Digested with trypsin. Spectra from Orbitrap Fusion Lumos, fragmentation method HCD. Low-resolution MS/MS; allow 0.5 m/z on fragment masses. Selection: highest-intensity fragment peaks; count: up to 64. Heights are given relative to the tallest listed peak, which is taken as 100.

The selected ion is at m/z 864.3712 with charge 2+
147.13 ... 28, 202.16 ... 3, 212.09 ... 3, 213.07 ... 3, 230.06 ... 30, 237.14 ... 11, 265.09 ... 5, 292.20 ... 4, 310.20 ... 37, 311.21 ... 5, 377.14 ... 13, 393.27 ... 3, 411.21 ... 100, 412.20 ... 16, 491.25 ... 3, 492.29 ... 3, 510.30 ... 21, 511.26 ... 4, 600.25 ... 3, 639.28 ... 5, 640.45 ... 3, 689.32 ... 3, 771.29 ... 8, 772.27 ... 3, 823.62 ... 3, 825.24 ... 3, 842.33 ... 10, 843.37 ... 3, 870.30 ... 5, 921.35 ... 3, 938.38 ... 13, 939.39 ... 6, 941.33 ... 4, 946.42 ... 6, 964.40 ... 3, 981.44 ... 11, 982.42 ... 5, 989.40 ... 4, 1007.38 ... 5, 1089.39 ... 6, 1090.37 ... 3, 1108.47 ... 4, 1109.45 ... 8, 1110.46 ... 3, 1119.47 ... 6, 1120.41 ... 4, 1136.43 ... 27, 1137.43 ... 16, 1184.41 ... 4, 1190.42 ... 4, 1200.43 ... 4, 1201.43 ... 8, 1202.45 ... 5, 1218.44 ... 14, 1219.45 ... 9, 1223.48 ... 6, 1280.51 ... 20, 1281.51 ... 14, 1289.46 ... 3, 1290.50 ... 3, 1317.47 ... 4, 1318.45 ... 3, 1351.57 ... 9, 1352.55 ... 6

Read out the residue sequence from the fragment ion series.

A precursor at m/z 864.3712 with charge 2+ means a neutral mass of 1726.728 Da.

Stepping through the y ions from the C-terminus, beginning from water plus a proton (19.018):
y1 147.13: +128.11 = K/Q
y2 310.20: +163.07 = Y
y3 411.21: +101.01 = T
y4 510.30: +99.09 = V
y5 639.28: +128.98 = E
y7 946.42: +307.14 = a gap (could be C(+57.02) + F, or C(+57.02) + M(+15.99), in either order)
y8 1109.45: +163.03 = Y
y9 1223.48: +114.03 = N
y10 1280.51: +57.03 = G
y11 1351.57: +71.06 = A
The last y ion falls 376.17 short of MH+, which corresponds to a stretch that the mass alone does not identify

b series, read from the N-terminus, starting from a proton (1.007):
b2 230.06: +229.05 = a gap (could be D + N, or K/Q + T, in either order)
b3 377.14: +147.08 = F
b 938.38: +561.24 = a stretch that the mass alone does not identify
b 1089.39: +151.01 = a stretch that the mass alone does not identify
b 1218.44: +129.05 = E
b 1317.47: +99.03 = V
The gap from the last b ion to the whole peptide (MH+, less water) is 392.25, which corresponds to a stretch that the mass alone does not identify

b 938.38 plus y 946.42 differs from the neutral mass plus two protons by 156.06 = R

Reading, N- to C-terminus: [229.05 Da]FAGNYR[151.01 Da]EVTY(K/Q) (unresolved stretches are given as masses).

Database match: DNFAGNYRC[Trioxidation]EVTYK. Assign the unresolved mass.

229.05: DN, 229.070 by calculation
151.01: C[Trioxidation], 150.994 by calculation
Peptide mass: 1726.726 Da (calculated).

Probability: 0.90
Fragment annotation: 147.13 = y1, 310.20 = y2, 411.21 = y3, 510.30 = y4, 639.28 = y5, 946.42 = y7, 1109.45 = y8, 1223.48 = y9, 1280.51 = y10, 1351.57 = y11, 230.06 = b2, 377.14 = b3, 938.38 = b8, 1089.39 = b9, 1218.44 = b10, 1317.47 = b11, 292.20 = y2-H2O, 393.27 = y3-H2O, 492.29 = y4-H2O, 212.09 = b2-H2O, 213.07 = b2-NH3, 921.35 = b8-NH3, 1200.43 = b10-H2O, 1201.43 = b10-NH3, 202.16 = a2, 1190.42 = a10, 412.20 = y3 iso1, 511.26 = y4 iso1, 640.45 = y5 iso1, 939.39 = b8 iso1, 1090.37 = b9 iso1, 1110.46 = y8 iso1, 1202.45 = b10-NH3 iso1, 1219.45 = b10 iso1, 1281.51 = y10 iso1, 1318.45 = b11 iso1, 1352.55 = y11 iso1